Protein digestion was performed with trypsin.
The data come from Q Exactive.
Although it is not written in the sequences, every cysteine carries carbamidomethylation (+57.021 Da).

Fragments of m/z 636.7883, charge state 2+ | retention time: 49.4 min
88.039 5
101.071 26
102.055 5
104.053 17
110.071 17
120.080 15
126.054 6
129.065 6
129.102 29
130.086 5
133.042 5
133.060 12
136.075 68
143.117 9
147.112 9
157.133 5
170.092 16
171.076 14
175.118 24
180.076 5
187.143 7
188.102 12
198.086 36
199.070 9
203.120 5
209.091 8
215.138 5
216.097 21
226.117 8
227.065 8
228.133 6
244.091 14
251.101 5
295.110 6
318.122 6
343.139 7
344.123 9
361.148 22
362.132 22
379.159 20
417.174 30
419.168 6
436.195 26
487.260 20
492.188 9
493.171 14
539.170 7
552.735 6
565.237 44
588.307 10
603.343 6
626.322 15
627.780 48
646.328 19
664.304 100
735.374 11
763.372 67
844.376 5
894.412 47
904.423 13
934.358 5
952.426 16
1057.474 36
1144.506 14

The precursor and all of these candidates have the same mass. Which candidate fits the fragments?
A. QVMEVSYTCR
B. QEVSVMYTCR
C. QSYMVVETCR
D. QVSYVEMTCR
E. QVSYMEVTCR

C; QSYMVVETCR. Tally of matched b and y ions: 4 for A, 3 for B, 10 for C, 4 for D and 5 for E.

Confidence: secure, 99%
Fragment ions: 101.071 a1, 102.055 Imm-E, 104.053 Imm-M, 133.042 Imm-C(cam), 136.075 Imm-Y, 175.118 y1, 188.102 a2, 198.086 b2-H2O, 199.070 b2-NH3, 216.097 b2, 251.101 int(SY), 295.110 int(YM), 318.122 y2-NH3, 361.148 b3-H2O, 362.132 b3-NH3, 379.159 b3, 419.168 y3-NH3, 436.195 y3, 492.188 b4-H2O, 493.171 b4-NH3, 565.237 y4, 627.780 precursor-H2O²⁺, 664.304 y5, 763.372 y6, 894.412 y7, 1057.474 y8, 1144.506 y9
Probable co-eluting peptide: DQASGKGEAIGCFTPQSR [z=3] - 244.091 b2, 487.260 y4, 588.307 y5, 735.374 y6, 844.376 b9, 952.426 y8